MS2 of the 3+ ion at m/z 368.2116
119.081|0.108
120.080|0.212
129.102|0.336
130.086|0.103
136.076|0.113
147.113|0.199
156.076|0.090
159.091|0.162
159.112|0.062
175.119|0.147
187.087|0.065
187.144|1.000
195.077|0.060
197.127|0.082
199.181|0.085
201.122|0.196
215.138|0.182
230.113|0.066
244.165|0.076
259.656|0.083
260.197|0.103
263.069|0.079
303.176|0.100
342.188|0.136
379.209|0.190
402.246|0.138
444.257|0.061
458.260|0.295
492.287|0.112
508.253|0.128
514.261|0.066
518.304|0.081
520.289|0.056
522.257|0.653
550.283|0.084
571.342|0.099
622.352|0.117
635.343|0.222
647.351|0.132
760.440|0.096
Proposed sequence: TQILEGWKK, probability 99%
Mods: none | Precursor mass error: -4.8 ppm | Explained intensity: 22% | Cleavages seen: 5 of 8 | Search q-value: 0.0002 | Protein match: NAD(P)H dehydrogenase [quinone] 1 (Nqo1, G3I015) | Location: 202-210 | Order not shown by the fragments: T1-Q2, G6-K8
Annotation: 129.102 (y1-H2O), 130.086 (y1-NH3), 147.113 (y1), 159.091 (imm(W)), 230.113 (b2), 259.656 (y4^2), 444.257 (y3-NH3), 492.287 (y8-H2O^2), 518.304 (y4), 647.351 (y5), 760.440 (y6)

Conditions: The sample derives from Cricetulus griseus. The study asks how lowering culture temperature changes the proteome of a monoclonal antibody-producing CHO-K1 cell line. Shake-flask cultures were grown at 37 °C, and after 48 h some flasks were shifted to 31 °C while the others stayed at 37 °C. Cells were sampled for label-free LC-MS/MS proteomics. Sample details: strain: CHO-K1 (monoclonal antibody producing); material: cells; medium: SFM-II; treatment: temperature shift to 31 °C. Digestion was done with trypsin. Fragmentation by HCD; spectra measured on Orbitrap Eclipse.